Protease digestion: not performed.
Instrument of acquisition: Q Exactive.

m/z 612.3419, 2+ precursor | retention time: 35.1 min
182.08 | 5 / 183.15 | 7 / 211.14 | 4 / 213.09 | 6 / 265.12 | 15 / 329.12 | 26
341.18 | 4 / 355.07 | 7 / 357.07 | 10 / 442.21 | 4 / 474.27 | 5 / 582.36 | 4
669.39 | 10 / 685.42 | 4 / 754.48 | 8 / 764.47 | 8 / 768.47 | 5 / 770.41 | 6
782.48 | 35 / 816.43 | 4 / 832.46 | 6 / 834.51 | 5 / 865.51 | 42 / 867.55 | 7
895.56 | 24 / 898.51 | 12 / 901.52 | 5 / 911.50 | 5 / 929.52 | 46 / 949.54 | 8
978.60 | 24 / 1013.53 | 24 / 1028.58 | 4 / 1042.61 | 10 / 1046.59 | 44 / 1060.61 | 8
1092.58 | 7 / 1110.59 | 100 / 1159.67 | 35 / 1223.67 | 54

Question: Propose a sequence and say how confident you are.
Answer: LPDKKSIIM(ox)Y 99%

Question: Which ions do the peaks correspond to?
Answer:
| m/z | ion |
|---|---|
| 182.08 | y1 |
| 183.15 | a2 |
| 211.14 | b2 |
| 213.09 | internal PD |
| 265.12 | y2-64 |
| 329.12 | y2 |
| 341.18 | internal PDK |
| 582.36 | b5 |
| 669.39 | b6 |
| 754.48 | a7 |
| 764.47 | b7-18 |
| 770.41 | y6 |
| 782.48 | b7 |
| 834.51 | y7-64 |
| 895.56 | b8 |
| 898.51 | y7 |
| 949.54 | y8-64 |
| 978.60 | b9-64 |
| 1013.53 | y8 |
| 1046.59 | y9-64 |
| 1092.58 | y9-18 |
| 1110.59 | y9 |
| 1223.67 | parent |

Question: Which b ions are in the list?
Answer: b2, b5, b6, b7 and b8.

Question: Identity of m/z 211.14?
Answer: The peak at m/z 211.14 belongs to b2, i.e. the first 2 residues (LP), charge 1+.

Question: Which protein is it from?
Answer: Utrophin (UTRN, P46939), residues 237 to 246.